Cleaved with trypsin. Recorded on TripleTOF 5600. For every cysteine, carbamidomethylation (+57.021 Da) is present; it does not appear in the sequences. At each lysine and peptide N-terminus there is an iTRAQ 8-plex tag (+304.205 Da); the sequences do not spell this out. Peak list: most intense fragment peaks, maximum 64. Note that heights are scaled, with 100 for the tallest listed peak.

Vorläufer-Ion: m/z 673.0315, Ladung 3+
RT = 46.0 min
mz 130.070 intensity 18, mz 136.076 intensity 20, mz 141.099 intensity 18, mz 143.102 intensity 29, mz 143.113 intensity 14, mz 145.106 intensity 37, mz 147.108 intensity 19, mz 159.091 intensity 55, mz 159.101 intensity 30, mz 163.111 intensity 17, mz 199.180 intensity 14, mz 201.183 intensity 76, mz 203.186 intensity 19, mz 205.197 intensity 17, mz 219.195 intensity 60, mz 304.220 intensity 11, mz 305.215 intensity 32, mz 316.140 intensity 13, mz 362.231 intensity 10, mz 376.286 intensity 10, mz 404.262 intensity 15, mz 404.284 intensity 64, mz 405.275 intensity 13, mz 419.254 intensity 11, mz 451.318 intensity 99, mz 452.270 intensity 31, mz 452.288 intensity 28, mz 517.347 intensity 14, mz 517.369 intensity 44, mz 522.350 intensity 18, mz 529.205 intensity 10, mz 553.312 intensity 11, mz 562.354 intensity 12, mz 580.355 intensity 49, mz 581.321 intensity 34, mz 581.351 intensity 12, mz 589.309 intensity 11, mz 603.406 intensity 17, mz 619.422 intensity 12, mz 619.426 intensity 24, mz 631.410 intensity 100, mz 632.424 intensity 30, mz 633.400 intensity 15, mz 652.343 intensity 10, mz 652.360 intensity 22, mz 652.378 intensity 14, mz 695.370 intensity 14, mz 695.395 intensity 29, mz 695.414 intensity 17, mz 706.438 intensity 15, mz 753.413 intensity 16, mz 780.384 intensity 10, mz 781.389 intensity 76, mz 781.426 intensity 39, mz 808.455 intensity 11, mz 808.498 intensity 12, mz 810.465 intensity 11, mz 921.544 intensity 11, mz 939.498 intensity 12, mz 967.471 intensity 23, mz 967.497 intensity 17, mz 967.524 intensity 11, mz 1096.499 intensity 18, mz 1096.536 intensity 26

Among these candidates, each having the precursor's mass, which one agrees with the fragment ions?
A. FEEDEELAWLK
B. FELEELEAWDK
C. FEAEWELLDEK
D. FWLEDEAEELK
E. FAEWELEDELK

FEAEWELLDEK, choice C. For the b and y ions, the match counts are 3 for A, 3 for B, 10 for C, 2 for D and 4 for E.

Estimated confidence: near certain, 99%
Peak labels: 159.091 = imm W, 451.318 = y1, 452.270 = y5-18(2+), 452.288 = b1, 562.354 = y2-18, 580.355 = y2, 581.321 = b2, 652.360 = b3, 695.395 = y3, 781.389 = b4, 921.544 = y5, 967.471 = b5, 1096.536 = b6